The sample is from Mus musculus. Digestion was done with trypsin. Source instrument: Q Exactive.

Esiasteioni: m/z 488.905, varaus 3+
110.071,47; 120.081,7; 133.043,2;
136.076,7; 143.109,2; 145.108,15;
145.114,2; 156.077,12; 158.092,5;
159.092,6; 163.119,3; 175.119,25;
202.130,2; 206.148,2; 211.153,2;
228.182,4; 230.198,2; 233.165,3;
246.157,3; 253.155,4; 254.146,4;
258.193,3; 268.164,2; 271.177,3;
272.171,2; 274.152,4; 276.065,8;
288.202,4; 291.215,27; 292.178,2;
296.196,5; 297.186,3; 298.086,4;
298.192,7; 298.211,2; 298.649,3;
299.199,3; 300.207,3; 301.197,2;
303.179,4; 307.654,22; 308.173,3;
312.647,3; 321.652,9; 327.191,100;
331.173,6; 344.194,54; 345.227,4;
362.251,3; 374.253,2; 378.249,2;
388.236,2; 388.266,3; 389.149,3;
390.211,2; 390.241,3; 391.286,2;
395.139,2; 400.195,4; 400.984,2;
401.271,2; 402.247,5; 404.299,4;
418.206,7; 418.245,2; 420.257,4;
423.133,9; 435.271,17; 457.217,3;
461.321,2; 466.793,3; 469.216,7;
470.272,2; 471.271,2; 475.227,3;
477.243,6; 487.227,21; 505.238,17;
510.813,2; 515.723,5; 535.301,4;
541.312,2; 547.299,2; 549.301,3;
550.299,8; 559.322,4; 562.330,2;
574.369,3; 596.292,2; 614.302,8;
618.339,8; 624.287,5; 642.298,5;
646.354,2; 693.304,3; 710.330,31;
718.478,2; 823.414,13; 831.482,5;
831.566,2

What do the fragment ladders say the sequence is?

Taking the precursor at m/z 488.905 with its charge of 3+, we get a neutral mass of 1463.693 Da.

From a start of water plus a proton (19.018), the y ions read from the C-terminal end:
y1 175.119: +156.101 = R
y2 288.202: +113.083 = L/I
y3 435.271: +147.069 = F
y4 550.299: +115.028 = D
y5 710.330: +160.031 = C(+57.02)
y6 823.414: +113.084 = L/I
Subtracting the last y ion from MH+: 641.29 = a gap of unknown composition

The b series is read from the N-terminus and starts from a proton (1.007):
b1 202.130: +201.123 = G with the terminal +144.10
b2 331.173: +129.043 = E
b3 418.206: +87.033 = S
b4 505.238: +87.032 = S
b5 642.298: +137.060 = H

[iTRAQ4plex]-GESSHIC[Carbamidomethyl]DFIR, calculated mass 1463.695 Da, is the peptide that was matched. The steps do not tell L from I, so the letters chosen there are not shown by the ladders.

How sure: almost certain
Annotation: {"y1+": 175.119, "y2+": 288.202, "y3+": 435.271, "y4+": 550.299, "y5+": 710.330, "y6+": 823.414, "b1+": 202.130, "b2+": 331.173, "b3+": 418.206, "b4+": 505.238, "b5+": 642.298, "b5++": 321.652, "b8++": 515.723, "y1-NH3+": 158.092, "y2-NH3+": 271.177, "y3-NH3+": 418.245, "y5-NH3+": 693.304, "b3-H2O+": 400.195, "b4-H2O+": 487.227, "b5-H2O+": 624.287, "b5-H2O++": 312.647, "a2+": 303.179, "a3+": 390.211, "a4+": 477.243, "a5+": 614.302, "internal IC[Carbamidomethyl]D": 389.149, "internal C[Carbamidomethyl]DF": 423.133, "Imm-H": 110.071, "Imm-F": 120.081, "Imm-C(cam)": 133.043, "tag ion": 145.108}